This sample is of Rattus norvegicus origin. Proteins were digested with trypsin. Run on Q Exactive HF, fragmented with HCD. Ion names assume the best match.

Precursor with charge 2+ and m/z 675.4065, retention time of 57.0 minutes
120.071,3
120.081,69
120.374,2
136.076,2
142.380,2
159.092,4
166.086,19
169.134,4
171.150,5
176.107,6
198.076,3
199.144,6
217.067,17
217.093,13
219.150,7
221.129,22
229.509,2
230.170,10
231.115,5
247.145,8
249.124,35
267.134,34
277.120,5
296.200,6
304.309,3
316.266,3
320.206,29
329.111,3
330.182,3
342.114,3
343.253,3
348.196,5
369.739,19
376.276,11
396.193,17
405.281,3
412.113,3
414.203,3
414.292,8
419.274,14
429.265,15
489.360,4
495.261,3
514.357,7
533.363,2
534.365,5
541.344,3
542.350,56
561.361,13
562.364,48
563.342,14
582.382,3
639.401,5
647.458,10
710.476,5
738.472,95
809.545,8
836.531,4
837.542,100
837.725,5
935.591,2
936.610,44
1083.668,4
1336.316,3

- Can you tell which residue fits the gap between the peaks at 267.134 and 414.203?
  A residue mass of 147.068, that of phenylalanine (F), matches the observed gap of 147.069.

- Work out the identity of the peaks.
  166.086 y1 +F; 267.134 y2 +T; 414.203 y3 +F; 429.265 b2 +(tmt)-AQ; 542.350 b3 +L; 639.401 b4 +P; 738.472 b5 +V; 837.542 b6 +V; 936.610 b7 +V; 1083.668 b8 +F; 249.124 y2-H2O; 396.193 y3-H2O; 495.261 y4-H2O; 514.357 a3; 710.476 a5; 809.545 a6; 171.150 VV-CO internal; 199.144 VV internal; 219.150 VF-CO internal; 247.145 VF internal; 120.081 imm. F; 230.170 intact tag

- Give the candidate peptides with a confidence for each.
  (tmt)-AQLPVVVFTF
ID confidence: 0.99

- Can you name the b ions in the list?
  b2, b3, b4, b5, b6, b7 and b8.

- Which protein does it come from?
  SKI2 subunit of superkiller complex (Skic2, A0ABK0KVJ4), residues 562 to 571; the same sequence is also encoded elsewhere (other genes: 1).

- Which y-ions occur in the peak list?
  y1, y2 and y3.